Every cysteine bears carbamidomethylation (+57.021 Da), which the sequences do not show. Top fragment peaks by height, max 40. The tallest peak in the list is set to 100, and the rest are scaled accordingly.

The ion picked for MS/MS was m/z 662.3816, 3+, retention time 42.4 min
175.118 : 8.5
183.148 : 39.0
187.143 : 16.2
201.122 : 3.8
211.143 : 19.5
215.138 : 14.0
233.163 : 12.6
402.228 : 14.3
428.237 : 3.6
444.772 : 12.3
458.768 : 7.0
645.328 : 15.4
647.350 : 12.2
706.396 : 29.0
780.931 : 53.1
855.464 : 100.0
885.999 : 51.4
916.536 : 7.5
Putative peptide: ITPLPNRQPIPITSPGQR (0.90)
Molecular formula: C88H149N27O25; Precursor mass error: +0.6 ppm; Share of listed intensity explained: 83%; Cleavages seen: 5 of 17; Residues the ladder does not order: I1-T2, P3-L4, P5-I10, P11-I12, T13-Q17
Assigned peaks: y8 (855.464), y14^2+ (780.931), y16^2+ (885.999), int PL-CO (183.148), int PLPNRQ (706.396), int PL (211.143), a2 (187.143), y6 (645.328), b2 (215.138), y1 (175.118), y8^2+ (428.237)

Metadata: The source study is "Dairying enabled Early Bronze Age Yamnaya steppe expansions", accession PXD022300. Ancient dental calculus from individuals of the western Eurasian steppe, from the Eneolithic to the Late Bronze Age, was analysed by shotgun palaeoproteomics. The aim was to detect dietary milk proteins and their animal source, and to test whether dairying began at the start of the Early Bronze Age. Each run is one individual's calculus extract. The sample: organism: Homo sapiens; material: dental calculus (ancient). Digested with trypsin. Instrument used: Q Exactive HF.